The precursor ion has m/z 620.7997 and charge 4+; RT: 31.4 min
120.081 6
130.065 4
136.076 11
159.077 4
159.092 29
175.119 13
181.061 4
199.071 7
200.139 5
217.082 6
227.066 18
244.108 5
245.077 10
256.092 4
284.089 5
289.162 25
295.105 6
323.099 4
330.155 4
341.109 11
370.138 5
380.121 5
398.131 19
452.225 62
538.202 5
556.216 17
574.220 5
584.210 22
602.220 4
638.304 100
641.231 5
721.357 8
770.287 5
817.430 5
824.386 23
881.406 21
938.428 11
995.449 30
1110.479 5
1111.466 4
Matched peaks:
| m/z | ion |
|---|---|
| 175.119 | y1+ +R |
| 452.225 | y11+++ |
| 721.357 | y12++ +S |
| 159.077 | a2+ |
| 120.081 | immonium F |
| 136.076 | immonium Y |
Call: DAYQEAFTISTEEM[+15.9949]KPTHPIR
Match confidence: 60%
Probable second peptide in the scan: EDGGGWWYNR (2+), giving b2+ 245.077, y2+ 289.162, b6+ 602.220, y4+ 638.304, y5+ 824.386, y6+ 881.406, y7+ 938.428, y8+ 995.449, y9+ 1110.479

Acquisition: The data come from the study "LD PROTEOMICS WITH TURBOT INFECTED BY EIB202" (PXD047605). Sampled organism(s): Scophthalmus maximus. Conditions of this sample: material: liver lipid droplets; time: 48 hours post-injection; treatment: PBS injection (control). Peptides were generated by digestion with trypsin. How were the spectra acquired? On Q Exactive HF, using HCD.